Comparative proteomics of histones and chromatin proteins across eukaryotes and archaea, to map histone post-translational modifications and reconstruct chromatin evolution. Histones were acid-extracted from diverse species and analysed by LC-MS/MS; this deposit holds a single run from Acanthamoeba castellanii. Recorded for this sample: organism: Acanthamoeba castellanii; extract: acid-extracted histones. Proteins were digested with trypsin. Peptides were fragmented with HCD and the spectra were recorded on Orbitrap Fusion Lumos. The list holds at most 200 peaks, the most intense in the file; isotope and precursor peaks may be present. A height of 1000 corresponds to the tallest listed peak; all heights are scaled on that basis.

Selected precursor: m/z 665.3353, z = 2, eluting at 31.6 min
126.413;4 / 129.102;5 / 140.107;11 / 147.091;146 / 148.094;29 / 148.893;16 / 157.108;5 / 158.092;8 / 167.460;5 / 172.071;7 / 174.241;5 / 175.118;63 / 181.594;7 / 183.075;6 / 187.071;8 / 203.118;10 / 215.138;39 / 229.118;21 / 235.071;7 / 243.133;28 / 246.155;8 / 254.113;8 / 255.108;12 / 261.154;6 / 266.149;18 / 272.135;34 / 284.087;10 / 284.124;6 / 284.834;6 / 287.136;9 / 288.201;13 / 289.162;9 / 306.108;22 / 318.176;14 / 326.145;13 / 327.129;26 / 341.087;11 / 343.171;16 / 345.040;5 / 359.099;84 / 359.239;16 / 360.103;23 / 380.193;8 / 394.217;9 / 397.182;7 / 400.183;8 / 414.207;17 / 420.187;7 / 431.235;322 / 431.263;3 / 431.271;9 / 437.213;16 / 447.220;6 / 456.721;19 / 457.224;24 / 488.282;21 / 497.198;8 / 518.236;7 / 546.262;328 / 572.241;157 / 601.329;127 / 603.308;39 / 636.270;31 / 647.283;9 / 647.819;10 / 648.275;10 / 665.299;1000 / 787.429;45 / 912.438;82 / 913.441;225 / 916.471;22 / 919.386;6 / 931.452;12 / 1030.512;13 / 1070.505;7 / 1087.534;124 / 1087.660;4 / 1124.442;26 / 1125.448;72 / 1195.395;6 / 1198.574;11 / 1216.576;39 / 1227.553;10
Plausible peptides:
- IEGNEK(prop)DELAR - probable, 90%
PTMs: propionylation on K6 | Monoisotopic mass: 1328.6572 Da | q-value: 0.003 | Protein match: Archaeal thermosome (thsA, A0A060HVX6) | Position in protein: 150-160 | Observed mass: 1328.656 Da | Order not shown by the fragments: none
Peak annotations:
y9 1087.534
y1 175.118
y6 787.429
y5 603.308
a2 215.138
y10 1216.576
b2 243.133
y7 916.471
y4 488.282
y3 359.239
y8 1030.512
y10-H2O 1198.574
y6^2+ 394.217
y1-NH3 158.092
y2 246.155
y9-NH3 1070.505
y1-H2O 157.108